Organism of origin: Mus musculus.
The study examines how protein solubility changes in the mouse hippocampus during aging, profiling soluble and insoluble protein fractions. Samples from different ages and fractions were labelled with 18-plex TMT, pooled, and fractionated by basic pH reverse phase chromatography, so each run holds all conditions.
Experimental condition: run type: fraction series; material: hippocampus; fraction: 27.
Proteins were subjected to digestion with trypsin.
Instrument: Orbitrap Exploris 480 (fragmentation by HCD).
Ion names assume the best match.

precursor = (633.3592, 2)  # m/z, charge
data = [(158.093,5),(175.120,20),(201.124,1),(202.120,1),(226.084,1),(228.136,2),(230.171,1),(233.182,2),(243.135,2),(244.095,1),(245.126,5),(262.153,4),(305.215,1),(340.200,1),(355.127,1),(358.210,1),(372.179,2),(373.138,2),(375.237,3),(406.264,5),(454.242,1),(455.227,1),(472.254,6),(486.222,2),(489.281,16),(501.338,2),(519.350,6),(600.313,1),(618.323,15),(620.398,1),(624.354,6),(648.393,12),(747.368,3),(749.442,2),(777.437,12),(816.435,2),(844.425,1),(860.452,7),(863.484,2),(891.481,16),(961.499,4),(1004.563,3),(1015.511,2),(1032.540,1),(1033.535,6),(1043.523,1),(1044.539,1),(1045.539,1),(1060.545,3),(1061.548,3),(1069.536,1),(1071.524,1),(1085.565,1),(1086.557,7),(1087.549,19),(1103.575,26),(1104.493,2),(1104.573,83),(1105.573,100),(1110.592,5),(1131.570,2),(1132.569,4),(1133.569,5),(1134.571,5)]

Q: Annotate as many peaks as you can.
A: 175.120: y1 | 262.153: y2 | 375.237: y3 | 489.281: y4 | 618.323: y5 | 747.368: y6 | 860.452: y7 | 406.264: b1 | 519.350: b2 | 648.393: b3 | 777.437: b4 | 891.481: b5 | 1004.563: b6 | 158.093: y1-17 | 245.126: y2-17 | 358.210: y3-17 | 472.254: y4-17 | 600.313: y5-18 | 501.338: b2-18 | 620.398: a3 | 749.442: a4 | 863.484: a5 | 624.354: precursor-18^2 | 355.127: int(EEN-18) | 372.179: int(LEE) | 373.138: int(EEN) | 486.222: int(LEEN) | 305.215: cleaved tag

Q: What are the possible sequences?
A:
1. [+304.2071]-TLEENLSR (99%)

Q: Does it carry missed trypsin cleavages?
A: No site was missed.